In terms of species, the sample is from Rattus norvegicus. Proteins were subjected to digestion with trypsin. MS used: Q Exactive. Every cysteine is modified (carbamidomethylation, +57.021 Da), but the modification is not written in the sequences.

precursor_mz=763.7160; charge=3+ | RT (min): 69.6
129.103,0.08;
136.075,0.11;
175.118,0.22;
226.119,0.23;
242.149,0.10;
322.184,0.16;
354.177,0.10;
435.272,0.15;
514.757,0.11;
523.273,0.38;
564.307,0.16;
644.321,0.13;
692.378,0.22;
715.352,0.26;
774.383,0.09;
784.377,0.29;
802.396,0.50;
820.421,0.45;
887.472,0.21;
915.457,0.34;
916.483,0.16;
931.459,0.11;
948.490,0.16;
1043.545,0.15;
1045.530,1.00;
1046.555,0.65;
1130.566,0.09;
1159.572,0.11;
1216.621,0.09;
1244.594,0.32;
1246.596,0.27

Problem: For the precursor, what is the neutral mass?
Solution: It is 2288.126 Da, since (m/z − 1.00728) × 3 gives that value.

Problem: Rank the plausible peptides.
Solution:
* IRENMASLQSNPQQQELFR (99%)

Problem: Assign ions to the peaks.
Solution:
ion	m/z
y1	175.118
int PQ	226.119
int LQ	242.149
y2	322.184
int PQQ	354.177
y3	435.272
y8-NH3^2	514.757
y8^2	523.273
y4	564.307
b5	644.321
y5	692.378
b6	715.352
b7-H2O	784.377
b7	802.396
y6	820.421
a8	887.472
b8	915.457
y7-NH3	931.459
y7	948.490
b9	1043.545
y8	1045.530
b10	1130.566
y9	1159.572
b11	1244.594
y10	1246.596

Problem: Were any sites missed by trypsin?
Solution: Count: 1. Location: after R2.

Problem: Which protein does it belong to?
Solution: Very long-chain specific acyl-CoA dehydrogenase, mitochondrial (Acadvl, P45953), residues 614 to 632.